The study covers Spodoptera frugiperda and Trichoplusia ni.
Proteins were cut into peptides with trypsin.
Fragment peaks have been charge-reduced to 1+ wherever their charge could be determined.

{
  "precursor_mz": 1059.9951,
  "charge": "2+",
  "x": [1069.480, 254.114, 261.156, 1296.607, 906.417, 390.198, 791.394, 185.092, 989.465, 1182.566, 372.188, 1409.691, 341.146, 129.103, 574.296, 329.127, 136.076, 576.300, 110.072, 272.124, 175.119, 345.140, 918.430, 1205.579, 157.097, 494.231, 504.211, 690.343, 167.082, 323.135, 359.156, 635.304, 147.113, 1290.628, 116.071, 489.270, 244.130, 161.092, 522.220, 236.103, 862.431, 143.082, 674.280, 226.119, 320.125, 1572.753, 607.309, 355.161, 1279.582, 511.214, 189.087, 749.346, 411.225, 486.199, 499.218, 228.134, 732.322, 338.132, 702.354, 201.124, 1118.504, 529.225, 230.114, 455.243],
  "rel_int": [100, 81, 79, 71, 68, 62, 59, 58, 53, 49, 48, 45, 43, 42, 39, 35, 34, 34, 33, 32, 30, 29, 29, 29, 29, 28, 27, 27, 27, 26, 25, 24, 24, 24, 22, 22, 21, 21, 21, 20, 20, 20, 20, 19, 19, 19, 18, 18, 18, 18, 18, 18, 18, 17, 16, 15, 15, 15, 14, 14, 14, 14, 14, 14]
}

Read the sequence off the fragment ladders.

The precursor is at m/z 1059.9951, its charge is 2+, and its neutral mass is 2117.976 Da.

y series (read from the C-terminus; start 19.018, water plus a proton):
y1 147.113: +128.095 = K
y2 261.156: +114.043 = N
y3 390.198: +129.042 = E
y4 489.270: +99.072 = V
y5 576.300: +87.030 = S
y6 690.343: +114.043 = N
y7 791.394: +101.051 = T
y8 906.417: +115.023 = D
y9 1069.480: +163.063 = Y
y10 1182.566: +113.086 = L/I
y11 1296.607: +114.041 = N
y12 1409.691: +113.084 = L/I
y13 1572.753: +163.062 = Y
Interval from the last y ion to the full peptide (MH+): 546.23 = a stretch that the mass alone does not identify

Result: [546.23 Da]YLNLYDTNSVENK, incomplete where a mass is shown. I and L are not distinguished.

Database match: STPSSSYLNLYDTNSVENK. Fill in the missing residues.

STPSSS accounts for the 546.23 gap (calc. 546.229).
Total: 2117.975 Da calculated, 2117.976 Da from the precursor.

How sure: 99%
Identified fragments:
y9: 1069.48
internal-PSS-H2O: 254.11
y2: 261.16
y11: 1296.61
y8: 906.42
y3: 390.20
y7: 791.39
internal-PS: 185.09
y10: 1182.57
y3-H2O: 372.19
y12: 1409.69
y1-H2O: 129.10
imm. Y: 136.08
y5: 576.30
internal-PSS: 272.12
internal-PS-CO: 157.10
y6: 690.34
internal-PS-H2O: 167.08
internal-PSSS: 359.16
internal-PSSSYL: 635.30
y1: 147.11
y4: 489.27
y2-NH3: 244.13
a2: 161.09
internal-PSSSY: 522.22
internal-SSY-H2O: 320.13
y13: 1572.75
b4-H2O: 355.16
y11-NH3: 1279.58
b2: 189.09
internal-LN: 228.13
internal-SSY: 338.13
b6-H2O: 529.23